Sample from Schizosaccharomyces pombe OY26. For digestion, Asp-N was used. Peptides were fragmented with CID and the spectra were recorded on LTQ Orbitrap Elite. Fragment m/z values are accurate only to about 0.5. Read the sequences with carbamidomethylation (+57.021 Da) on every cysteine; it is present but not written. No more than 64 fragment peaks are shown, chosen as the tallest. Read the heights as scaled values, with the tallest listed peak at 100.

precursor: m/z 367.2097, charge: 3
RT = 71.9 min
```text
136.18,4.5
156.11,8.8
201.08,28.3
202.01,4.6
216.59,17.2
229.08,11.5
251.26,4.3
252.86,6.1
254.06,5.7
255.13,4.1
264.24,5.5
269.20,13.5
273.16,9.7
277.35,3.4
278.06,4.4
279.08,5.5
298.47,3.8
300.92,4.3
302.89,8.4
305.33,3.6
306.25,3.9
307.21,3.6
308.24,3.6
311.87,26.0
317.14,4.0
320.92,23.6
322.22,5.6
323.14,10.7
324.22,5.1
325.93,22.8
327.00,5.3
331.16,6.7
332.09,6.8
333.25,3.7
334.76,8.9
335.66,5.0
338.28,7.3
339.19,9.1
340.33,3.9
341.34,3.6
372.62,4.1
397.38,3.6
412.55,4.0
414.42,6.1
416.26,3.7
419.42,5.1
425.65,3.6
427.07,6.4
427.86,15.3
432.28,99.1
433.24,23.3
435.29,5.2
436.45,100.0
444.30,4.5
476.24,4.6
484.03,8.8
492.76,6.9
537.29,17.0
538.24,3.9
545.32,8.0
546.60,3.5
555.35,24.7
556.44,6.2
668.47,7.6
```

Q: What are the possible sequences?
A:
1. DLKPTLYIH - confident, 99%

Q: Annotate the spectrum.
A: immonium Y (136.18), y1 (156.11), a2 (201.08), b2 (229.08), y2 (269.20), y4++ (273.16), b6-H2O++ (325.93), b6++ (334.76), b3-H2O (339.19), b7++ (416.26), y3 (432.28), y3 M+1 (433.24), y7++ (436.45), y8-H2O++ (484.03), b5-H2O (537.29), b5-H2O M+1 (538.24), y4 (545.32), b5 (555.35), b5 M+1 (556.44), b6 (668.47)

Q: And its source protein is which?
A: Probable metalloprotease arx1 (arx1, O60180), residues 284 to 292.

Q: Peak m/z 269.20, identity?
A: The signal at m/z 269.20 corresponds to y2, namely the last 2 residues (IH), charge 1+.